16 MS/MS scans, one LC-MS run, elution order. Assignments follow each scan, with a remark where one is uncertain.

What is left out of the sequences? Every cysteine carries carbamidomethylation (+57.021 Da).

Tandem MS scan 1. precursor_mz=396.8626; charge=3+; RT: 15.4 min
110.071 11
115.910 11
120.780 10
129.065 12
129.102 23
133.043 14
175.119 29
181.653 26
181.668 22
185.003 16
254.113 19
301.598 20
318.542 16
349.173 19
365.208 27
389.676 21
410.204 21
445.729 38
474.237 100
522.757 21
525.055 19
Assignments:
| m/z | ion |
|---|---|
| 175.119 | y1 +R |
| 410.204 | y7++ |
| 445.729 | y8++ +A |
| 474.237 | y9++ +G |
| 522.757 | y10++ +P |
| 129.065 | internal GA |
What it could be:
#1 SGPGAASSENRR	high, 90%
Modifications: none; Cleavages seen: 5 of 11

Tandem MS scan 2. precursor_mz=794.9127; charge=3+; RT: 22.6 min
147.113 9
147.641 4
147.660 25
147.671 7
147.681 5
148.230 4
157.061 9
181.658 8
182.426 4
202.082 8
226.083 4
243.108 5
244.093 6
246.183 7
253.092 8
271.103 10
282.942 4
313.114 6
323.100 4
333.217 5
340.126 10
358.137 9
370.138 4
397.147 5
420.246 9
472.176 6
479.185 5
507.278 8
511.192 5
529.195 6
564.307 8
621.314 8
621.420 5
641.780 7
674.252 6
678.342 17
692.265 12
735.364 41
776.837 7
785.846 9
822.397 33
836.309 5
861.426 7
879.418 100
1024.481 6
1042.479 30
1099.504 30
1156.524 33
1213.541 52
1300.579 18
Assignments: no assignments
What it could be: no peptide assigned
Some peaks fit a peptide that may have been co-isolated: GGSSSGGGYGSGGGGSSSVK (2+), giving y1 147.113, b3 202.082, y2 246.183, y4 420.246, y5 507.278, y8 678.342, y9 735.364, y10 822.397, y11 879.418, y12 1042.479, y13 1099.504, y14 1156.524, y15 1213.541, y16 1300.579

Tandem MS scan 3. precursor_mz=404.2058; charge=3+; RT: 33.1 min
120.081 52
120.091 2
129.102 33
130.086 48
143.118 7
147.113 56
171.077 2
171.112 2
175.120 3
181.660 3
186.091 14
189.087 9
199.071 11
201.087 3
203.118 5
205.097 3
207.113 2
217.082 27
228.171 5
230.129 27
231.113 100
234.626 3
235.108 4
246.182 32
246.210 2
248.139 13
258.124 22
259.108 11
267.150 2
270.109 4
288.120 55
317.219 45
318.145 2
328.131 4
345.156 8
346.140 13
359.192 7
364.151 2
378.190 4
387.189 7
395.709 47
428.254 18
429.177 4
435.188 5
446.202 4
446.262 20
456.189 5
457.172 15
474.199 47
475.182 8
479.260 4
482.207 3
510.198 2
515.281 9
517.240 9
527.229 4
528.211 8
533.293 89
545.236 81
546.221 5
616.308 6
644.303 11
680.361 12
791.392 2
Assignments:
| m/z | ion |
|---|---|
| 175.120 | y1 +R |
| 231.113 | b2 +MV |
| 318.145 | b3 +S |
| 446.202 | b4 +Q |
| 517.240 | b5 +A |
| 616.308 | b6 +V |
| 429.177 | b4-NH3 |
| 203.118 | a2 |
| 120.081 | imm. F |
What it could be:
#1 MVSQAVSFWR	very low, 30%

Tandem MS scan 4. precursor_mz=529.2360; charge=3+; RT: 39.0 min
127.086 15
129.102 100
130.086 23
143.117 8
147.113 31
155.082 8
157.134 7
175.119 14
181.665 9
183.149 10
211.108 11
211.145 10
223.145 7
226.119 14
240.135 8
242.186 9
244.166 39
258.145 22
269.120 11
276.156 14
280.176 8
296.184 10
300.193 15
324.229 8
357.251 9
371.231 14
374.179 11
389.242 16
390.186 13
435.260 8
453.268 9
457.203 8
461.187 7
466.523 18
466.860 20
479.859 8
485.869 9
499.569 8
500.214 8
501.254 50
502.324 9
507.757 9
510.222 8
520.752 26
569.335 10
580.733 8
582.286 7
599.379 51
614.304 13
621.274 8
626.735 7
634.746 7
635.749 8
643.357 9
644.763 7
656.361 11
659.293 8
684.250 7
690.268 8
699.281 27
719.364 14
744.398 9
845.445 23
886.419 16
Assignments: no assignments
What it could be: none found

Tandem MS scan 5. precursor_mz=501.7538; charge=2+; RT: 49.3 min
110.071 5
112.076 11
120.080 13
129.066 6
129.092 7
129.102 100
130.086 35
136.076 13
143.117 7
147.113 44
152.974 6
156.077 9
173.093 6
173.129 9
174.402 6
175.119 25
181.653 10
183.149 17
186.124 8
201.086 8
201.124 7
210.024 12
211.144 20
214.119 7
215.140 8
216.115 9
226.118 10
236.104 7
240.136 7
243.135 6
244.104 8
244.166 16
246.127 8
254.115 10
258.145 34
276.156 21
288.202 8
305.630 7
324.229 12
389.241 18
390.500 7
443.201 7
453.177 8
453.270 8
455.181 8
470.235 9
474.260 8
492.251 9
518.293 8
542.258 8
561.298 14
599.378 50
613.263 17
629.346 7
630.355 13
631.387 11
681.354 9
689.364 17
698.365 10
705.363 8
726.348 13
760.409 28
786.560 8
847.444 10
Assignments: no assignments
What it could be: no peptide assigned

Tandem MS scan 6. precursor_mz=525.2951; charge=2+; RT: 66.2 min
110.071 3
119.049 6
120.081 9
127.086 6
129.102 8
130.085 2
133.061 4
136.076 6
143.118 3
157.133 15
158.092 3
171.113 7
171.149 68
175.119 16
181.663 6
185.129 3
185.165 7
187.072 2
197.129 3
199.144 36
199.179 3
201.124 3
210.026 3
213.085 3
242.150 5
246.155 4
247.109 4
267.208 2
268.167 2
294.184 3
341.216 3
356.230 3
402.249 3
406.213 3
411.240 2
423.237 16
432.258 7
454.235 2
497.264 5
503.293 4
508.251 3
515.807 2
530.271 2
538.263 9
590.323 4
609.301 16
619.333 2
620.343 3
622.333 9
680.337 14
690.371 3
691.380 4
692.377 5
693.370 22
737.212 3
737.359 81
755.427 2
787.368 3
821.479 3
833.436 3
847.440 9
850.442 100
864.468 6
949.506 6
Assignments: no assignments
What it could be: unidentified

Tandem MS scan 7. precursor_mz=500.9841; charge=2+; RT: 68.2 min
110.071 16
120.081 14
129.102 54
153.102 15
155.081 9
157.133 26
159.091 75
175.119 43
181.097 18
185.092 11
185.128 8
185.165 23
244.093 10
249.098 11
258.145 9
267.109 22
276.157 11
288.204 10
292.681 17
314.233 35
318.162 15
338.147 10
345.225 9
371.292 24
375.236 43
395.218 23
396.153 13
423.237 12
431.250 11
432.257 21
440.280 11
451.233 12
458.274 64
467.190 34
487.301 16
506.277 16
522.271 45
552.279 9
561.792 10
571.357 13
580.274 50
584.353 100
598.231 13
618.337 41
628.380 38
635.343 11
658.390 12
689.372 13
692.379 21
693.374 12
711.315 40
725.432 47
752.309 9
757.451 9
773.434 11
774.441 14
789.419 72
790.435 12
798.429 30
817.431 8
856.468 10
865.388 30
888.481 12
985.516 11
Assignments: no assignments
What it could be: no reliable match

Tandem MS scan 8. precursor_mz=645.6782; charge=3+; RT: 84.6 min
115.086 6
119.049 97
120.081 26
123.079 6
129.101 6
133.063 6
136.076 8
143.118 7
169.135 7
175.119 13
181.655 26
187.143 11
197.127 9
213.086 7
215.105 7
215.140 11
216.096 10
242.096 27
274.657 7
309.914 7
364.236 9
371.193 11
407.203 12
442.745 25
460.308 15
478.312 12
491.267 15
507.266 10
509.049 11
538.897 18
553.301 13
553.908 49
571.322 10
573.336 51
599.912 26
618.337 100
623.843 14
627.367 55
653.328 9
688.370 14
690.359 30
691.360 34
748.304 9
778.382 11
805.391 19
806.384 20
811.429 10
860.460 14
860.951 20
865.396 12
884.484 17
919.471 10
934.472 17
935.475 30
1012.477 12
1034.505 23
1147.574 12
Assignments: no assignments
What it could be: none found

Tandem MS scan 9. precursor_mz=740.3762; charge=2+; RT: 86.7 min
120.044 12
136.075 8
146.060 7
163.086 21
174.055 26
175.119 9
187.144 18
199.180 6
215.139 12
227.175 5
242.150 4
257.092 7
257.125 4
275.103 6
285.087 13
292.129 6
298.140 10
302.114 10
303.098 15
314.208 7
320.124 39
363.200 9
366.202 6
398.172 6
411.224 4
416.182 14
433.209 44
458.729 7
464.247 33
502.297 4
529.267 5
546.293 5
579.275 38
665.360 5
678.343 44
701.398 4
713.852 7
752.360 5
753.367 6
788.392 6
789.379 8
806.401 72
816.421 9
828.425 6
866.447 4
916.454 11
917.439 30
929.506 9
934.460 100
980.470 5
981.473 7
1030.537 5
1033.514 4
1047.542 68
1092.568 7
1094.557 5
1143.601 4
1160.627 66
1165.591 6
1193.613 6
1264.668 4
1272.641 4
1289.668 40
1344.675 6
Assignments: no assignments
What it could be: no confident match

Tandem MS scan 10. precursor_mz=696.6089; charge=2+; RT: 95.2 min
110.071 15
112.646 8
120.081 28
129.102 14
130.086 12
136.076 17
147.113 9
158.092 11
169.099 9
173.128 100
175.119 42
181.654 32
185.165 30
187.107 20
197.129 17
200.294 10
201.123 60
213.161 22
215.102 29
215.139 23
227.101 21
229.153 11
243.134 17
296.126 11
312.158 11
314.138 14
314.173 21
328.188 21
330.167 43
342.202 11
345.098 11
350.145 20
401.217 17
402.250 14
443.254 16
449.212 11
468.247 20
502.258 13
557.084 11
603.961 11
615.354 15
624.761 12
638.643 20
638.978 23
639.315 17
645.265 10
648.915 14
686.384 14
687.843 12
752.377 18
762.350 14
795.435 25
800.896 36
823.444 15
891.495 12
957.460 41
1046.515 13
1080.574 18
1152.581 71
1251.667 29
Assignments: no assignments
What it could be: no peptide assigned

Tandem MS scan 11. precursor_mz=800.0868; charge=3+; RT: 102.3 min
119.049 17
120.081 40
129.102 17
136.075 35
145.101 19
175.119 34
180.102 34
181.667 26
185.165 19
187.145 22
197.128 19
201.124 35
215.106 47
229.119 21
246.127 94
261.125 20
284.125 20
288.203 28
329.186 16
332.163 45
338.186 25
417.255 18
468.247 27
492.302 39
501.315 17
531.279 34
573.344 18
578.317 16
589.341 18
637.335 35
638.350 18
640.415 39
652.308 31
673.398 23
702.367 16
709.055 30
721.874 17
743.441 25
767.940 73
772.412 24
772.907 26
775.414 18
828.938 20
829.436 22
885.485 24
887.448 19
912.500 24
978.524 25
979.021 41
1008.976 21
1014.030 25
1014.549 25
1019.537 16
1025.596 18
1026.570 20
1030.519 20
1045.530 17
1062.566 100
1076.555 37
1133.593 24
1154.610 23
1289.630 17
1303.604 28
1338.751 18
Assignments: no assignments
What it could be: unidentified

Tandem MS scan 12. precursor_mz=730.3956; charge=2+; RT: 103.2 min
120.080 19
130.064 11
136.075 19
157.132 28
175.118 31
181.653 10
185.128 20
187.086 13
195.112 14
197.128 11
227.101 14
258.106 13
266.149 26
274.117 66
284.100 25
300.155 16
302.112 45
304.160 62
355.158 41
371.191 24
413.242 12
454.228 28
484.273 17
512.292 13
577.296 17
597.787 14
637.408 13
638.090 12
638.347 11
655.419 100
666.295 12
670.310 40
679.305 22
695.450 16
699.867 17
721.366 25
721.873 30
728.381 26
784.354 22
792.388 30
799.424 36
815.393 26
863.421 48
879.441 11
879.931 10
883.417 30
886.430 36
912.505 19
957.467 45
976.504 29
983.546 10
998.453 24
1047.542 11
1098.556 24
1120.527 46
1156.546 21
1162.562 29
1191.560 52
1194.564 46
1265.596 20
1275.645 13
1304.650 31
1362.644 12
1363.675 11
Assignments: no assignments
What it could be: no confident match

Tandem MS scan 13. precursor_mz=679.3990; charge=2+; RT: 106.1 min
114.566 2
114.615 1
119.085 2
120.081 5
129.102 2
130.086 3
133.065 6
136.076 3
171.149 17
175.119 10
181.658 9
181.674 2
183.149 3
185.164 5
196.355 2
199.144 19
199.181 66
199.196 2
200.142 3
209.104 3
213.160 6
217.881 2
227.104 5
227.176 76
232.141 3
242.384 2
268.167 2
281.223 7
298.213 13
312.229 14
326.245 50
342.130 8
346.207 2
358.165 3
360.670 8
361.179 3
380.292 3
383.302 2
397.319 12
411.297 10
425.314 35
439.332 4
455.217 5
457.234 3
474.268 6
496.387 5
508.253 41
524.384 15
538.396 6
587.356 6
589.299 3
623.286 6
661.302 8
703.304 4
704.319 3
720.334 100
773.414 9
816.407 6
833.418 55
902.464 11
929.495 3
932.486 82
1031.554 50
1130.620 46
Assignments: no assignments
What it could be: not identified
Some peaks fit a peptide that may have been co-isolated: LIVVVLPDFGER (2+), giving y1 175.119, b2 227.176, b3 326.245, b4 425.314, y4 508.253, b5 524.384, y6 720.334, y7 833.418, y8 932.486, y9 1031.554, y10 1130.620

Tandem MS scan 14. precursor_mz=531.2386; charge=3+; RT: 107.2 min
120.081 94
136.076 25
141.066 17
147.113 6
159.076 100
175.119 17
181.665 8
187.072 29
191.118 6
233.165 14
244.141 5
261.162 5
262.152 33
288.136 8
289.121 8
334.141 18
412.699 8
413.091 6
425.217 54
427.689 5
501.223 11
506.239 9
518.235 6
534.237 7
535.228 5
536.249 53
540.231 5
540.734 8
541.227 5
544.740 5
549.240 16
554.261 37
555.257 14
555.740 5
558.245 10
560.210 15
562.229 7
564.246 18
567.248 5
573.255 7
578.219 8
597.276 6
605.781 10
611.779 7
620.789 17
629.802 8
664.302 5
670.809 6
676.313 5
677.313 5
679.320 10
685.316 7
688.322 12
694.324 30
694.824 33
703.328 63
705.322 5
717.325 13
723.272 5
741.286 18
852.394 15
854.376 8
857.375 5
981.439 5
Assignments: no assignments
What it could be: unidentified

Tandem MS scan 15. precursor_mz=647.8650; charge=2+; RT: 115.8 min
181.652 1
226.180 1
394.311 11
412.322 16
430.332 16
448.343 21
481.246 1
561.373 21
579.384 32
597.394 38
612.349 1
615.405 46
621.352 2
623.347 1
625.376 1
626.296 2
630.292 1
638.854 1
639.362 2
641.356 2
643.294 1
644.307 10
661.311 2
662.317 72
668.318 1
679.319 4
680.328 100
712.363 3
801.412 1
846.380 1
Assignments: no assignments
What it could be: none found

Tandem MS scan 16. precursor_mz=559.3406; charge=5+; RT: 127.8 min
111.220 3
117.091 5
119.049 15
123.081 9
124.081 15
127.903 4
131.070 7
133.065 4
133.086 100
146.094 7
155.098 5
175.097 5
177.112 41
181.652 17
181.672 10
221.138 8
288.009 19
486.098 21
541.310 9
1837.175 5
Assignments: no assignments
What it could be: no confident match

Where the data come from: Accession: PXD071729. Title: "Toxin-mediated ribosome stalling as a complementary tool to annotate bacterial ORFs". The biological source of the sample is Mycobacterium tuberculosis H37Rv. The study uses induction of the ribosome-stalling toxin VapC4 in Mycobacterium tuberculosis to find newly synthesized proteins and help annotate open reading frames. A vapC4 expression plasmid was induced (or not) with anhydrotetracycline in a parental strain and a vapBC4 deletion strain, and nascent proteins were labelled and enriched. Cleaved with trypsin. The data come from Orbitrap Eclipse.